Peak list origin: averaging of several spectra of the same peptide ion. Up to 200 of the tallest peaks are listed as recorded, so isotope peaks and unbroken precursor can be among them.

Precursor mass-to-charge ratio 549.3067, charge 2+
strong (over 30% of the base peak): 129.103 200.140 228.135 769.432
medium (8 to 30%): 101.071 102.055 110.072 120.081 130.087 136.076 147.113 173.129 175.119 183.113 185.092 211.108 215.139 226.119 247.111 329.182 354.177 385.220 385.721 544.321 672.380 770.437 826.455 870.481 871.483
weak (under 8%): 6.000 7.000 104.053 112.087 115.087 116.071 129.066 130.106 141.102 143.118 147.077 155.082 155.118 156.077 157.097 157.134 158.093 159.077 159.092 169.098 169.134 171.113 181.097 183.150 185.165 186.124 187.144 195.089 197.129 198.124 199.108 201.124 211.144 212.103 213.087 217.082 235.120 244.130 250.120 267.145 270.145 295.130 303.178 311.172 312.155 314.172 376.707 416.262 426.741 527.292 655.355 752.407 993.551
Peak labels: y1 at 175.119, y2 at 303.178, y3 at 416.262, y4 at 544.321, y5 at 672.380, y6 at 769.432, y6++ at 385.220, y7 at 870.481, b2 at 228.135, b3 at 329.182, y1-NH3 at 158.093, y4-NH3 at 527.292, y5-NH3 at 655.355, y6-NH3 at 752.407, y6-NH3++ at 376.707, y7-H2O++ at 426.741, b2-NH3 at 211.108, b3-H2O at 311.172, b3-NH3 at 312.155, a2 at 200.140, TP-CO internal at 171.113, TP-H2O internal at 181.097, LT-CO internal at 187.144, LT-H2O internal at 197.129, PQ-CO internal at 198.124, TP internal at 199.108, LT internal at 215.139, PQ internal at 226.119, PQQ internal at 354.177, Imm-Q at 101.071, Imm-R-NH3 at 112.087, y6++ 13C at 385.721, y6 13C at 770.437, y7 13C at 871.483
Top hit: NLTPQQLQR
Conf.: near certain
Mods: none
Chemical formula: C46H80N16O15
Calculated monoisotopic mass: 1096.5989 Da
Matched intensity: 58%
Bond coverage: 7 of 8
Protein's organism: Escherichia coli
Residues the ladder does not order: N1-L2

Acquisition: In terms of species, the sample is from Escherichia coli. The fragmentation method was HCD.